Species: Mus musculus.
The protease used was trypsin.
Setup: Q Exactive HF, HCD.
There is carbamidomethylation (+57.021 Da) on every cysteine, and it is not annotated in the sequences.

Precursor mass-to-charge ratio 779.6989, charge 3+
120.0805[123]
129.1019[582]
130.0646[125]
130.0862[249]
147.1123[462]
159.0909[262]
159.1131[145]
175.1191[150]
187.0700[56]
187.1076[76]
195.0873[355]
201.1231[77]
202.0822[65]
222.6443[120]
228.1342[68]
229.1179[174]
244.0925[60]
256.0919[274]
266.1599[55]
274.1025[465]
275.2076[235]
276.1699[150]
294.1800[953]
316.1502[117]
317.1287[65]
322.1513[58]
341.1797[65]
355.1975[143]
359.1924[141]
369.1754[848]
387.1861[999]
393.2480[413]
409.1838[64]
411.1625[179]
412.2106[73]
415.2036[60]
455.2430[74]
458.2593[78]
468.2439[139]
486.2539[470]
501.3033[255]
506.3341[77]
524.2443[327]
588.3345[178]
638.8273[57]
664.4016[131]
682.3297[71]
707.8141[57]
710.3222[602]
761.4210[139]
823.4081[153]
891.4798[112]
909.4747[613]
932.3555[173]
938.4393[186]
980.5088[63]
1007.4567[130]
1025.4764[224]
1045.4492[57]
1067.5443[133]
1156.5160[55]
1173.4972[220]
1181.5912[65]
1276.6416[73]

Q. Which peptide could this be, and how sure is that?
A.
* HGTDLWIDSMNSAPSHSPEKK (prob. 0.99)

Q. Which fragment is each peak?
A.
129.1019	y1-H2O
130.0862	y1-NH3
147.1123	y1
159.0909	immonium W
195.0873	b2
256.0919	int(GTD-H2O)
274.1025	int(GTD)
275.2076	y2
316.1502	int(IDS)
322.1513	int(PSH)
355.1975	int(PEK)
387.1861	int(GTDL)
409.1838	int(PSHS)
411.1625	b4
412.2106	b7²⁺
455.2430	y8²⁺
501.3033	y4
524.2443	b5
588.3345	y5
682.3297	a6
710.3222	b6
823.4081	b7
891.4798	y8-H2O
909.4747	y8
938.4393	b8
980.5088	y9
1007.4567	b9-H2O
1025.4764	b9
1067.5443	y10
1156.5160	b10
1181.5912	y11

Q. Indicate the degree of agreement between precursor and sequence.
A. m/z (calc) = 779.7025; error = -4.6 ppm.

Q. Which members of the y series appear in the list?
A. y1, y2, y4, y5, y8, y9, y10 and y11.

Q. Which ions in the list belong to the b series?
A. b2, b4, b5, b6, b7, b8, b9 and b10.